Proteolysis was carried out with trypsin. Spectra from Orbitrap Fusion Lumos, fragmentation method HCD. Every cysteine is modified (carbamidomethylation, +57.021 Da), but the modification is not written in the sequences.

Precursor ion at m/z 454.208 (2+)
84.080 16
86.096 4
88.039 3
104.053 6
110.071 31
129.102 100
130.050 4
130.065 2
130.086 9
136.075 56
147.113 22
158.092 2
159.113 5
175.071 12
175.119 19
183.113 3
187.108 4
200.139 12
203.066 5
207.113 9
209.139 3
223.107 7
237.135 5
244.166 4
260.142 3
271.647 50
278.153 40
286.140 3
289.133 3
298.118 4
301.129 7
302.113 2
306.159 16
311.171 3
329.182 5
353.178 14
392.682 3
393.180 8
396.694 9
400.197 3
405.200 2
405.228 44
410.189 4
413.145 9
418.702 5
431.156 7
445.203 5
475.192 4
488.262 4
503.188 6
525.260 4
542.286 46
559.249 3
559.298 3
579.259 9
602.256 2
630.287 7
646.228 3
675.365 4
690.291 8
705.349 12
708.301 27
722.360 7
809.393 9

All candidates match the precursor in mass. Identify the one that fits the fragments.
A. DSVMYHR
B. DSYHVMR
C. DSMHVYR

Candidate B.

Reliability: near certain
Peak annotations: 136.075 = immonium Y | 271.647 = y4 2+ | 542.286 = y4 | 405.228 = y3 | 110.071 = immonium H | 175.119 = y1 | 306.159 = y2 | 353.178 = y5 2+ | 175.071 = a2 | 705.349 = y5 | 396.694 = y6 2+ | 301.129 = YH internal | 503.188 = b4 | 104.053 = immonium M | 237.135 = HV internal | 445.203 = precursor-H2O 2+ | 203.066 = b2 | 475.192 = a4 | 525.260 = y4-NH3 | 88.039 = a1 | 209.139 = HV-CO internal | 289.133 = y2-NH3 | 400.197 = YHV internal | 158.092 = y1-NH3 | 602.256 = b5
Further peaks fit a co-eluting peptide: AKEWDMK/2 at m/z 454.22, with 147.113 = y1 | 200.139 = b2 | 278.153 = y2 | 329.182 = b3 | 393.180 = y3 | 579.259 = y4 | 630.287 = b5 | 708.301 = y5